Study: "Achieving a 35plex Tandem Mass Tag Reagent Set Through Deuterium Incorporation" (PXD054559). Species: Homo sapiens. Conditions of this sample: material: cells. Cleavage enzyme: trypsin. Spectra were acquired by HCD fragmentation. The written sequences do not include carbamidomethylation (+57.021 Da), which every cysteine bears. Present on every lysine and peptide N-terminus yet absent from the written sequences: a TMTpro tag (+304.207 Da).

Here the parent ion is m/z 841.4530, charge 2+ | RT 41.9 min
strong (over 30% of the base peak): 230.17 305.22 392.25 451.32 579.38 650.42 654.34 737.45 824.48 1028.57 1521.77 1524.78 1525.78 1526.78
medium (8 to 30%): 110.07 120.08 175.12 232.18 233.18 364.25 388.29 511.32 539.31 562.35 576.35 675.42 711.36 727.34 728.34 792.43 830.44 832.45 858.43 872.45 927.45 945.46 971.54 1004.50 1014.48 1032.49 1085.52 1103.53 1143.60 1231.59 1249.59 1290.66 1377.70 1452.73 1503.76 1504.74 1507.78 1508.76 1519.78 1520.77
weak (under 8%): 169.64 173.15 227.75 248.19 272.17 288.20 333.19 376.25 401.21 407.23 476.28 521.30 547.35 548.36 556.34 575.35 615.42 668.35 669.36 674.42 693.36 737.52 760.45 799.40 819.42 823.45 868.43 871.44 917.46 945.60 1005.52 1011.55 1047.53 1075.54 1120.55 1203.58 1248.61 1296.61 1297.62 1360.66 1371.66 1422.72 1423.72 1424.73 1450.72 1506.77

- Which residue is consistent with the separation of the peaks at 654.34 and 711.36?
  The interval measures 57.02 and matches glycine (G), residue mass 57.02.

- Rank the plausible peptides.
  SFDGFSSAQK [almost certain]

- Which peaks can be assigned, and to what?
  b3 654.34, y1 451.32, y7 1028.57, whole tag 305.22, b1 392.25, y5 824.48, y2 579.38, y4 737.45, y3 650.42, a5 830.44, b5 858.43, b4 711.36, b8 1103.53, b7 1032.49, b9 1231.59, b6 945.46, b7-18 1014.48, b8-18 1085.52, y8 1143.60, b2 539.31, y9 1290.66, parent-18^2 832.45, a7 1004.50, a1 364.25, y2-17 562.35, imm(F) 120.08, a2 511.32, b6-18 927.45, y6 971.54, a8 1075.54, b4-18 693.36, a6 917.46, y7-17 1011.55, b2-18 521.30

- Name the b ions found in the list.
  b1, b2, b3, b4, b5, b6, b7, b8 and b9.

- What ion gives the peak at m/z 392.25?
  The peak at m/z 392.25 is assigned to b1, which represents the first residue (S), charge 1+.

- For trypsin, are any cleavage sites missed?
  None.